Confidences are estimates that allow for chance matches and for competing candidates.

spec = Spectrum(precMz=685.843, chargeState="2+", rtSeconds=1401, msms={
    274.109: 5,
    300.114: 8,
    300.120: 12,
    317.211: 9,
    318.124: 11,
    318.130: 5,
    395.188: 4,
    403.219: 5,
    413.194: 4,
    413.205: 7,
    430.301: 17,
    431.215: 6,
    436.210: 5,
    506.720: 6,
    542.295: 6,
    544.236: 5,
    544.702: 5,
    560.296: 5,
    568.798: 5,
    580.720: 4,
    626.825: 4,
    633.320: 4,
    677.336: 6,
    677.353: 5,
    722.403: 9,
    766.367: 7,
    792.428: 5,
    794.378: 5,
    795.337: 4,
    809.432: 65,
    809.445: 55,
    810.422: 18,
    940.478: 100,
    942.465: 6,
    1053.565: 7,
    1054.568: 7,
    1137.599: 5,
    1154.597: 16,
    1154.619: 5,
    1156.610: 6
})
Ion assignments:
mz,ion
300.120,b3-H2O
318.130,b3
403.219,a4
413.205,b4-H2O
430.301,y4
431.215,b4
544.236,b5-H2O
568.798,y10-H2O++
633.320,y11-H2O++
677.336,precursor-NH3++
722.403,y6
792.428,y7-NH3
809.445,y7
940.478,y8
1053.565,y9
1054.568,y9 iso1
1137.599,y10-NH3
1154.619,y10
Candidate sequences:
1. SETIMSYELGLK (confidence 0.99)
Modifications: none; Explained intensity: 56%; Order taken from the database: S1-E2, Y7-E8, L9-K12

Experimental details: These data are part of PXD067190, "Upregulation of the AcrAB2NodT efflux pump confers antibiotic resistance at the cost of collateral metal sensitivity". This sample is of Caulobacter vibrioides origin. Sample conditions: material: whole cells (total protein fraction). The peptides come from proteins digested with trypsin. Acquisition instrument: timsTOF Pro.